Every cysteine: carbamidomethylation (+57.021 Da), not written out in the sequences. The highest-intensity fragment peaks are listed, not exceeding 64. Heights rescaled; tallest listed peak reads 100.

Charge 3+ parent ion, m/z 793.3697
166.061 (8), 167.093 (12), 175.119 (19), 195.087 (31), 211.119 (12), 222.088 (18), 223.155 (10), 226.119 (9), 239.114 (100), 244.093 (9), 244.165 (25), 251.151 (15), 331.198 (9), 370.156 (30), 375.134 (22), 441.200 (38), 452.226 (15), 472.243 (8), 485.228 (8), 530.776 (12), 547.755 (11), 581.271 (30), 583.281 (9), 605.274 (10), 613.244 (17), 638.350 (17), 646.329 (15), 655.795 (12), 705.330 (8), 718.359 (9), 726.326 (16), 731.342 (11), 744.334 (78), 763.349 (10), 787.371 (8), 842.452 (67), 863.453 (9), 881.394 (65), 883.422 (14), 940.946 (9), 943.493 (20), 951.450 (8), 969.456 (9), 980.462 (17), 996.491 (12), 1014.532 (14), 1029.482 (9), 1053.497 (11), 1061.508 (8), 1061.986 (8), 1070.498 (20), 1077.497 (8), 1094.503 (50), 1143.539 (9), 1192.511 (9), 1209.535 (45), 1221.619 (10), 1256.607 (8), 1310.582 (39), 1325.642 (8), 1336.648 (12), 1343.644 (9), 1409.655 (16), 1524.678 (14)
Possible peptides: {"THMQDLKDVTN[Deamidated]NVHYENYR": 0.99}
Monoisotopic mass: 2377.0757 Da
Error: +4.9 ppm
Matched intensity: 62%
Backbone bonds with an ion: 16 of 18
Source protein: Septin-7 (Septin7, O55131)
Location: 291-309
Fragment annotation:
| m/z | ion |
|---|---|
| 175.119 | y1 |
| 211.119 | a2 |
| 239.114 | b2 |
| 244.093 | QD internal |
| 370.156 | b3 |
| 375.134 | MQD internal |
| 441.200 | y6²⁺ |
| 452.226 | y3 |
| 472.243 | DLKD internal |
| 485.228 | b8²⁺ |
| 547.755 | y8²⁺ |
| 581.271 | y4 |
| 605.274 | y9²⁺ |
| 613.244 | b5 |
| 655.795 | y10²⁺ |
| 705.330 | y11²⁺ |
| 726.326 | b6 |
| 744.334 | y5 |
| 787.371 | precursor-H2O³⁺ |
| 881.394 | y6 |
| 940.946 | y15²⁺ |
| 969.456 | b8 |
| 980.462 | y7 |
| 1061.986 | y17-NH3²⁺ |
| 1070.498 | y17²⁺ |
| 1094.503 | y8 |
| 1192.511 | y9-NH3 |
| 1209.535 | y9 |
| 1310.582 | y10 |
| 1409.655 | y11 |
| 1524.678 | y12 |

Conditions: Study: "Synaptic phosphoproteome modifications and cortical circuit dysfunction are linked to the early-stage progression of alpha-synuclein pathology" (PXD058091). Material from Mus musculus was analysed. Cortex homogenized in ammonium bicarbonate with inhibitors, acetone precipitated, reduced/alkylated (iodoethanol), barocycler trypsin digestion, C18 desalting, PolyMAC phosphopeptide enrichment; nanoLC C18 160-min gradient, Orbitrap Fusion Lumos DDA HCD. The sample: strain: C57; material: sensorimotor cortex homogenate; treatment: alpha-synuclein preformed fibrils; time: 3 months post-injection; extract: phosphopeptide enrichment (PolyMAC). Protease used: trypsin. How were the spectra acquired? On Orbitrap Fusion Lumos, using HCD.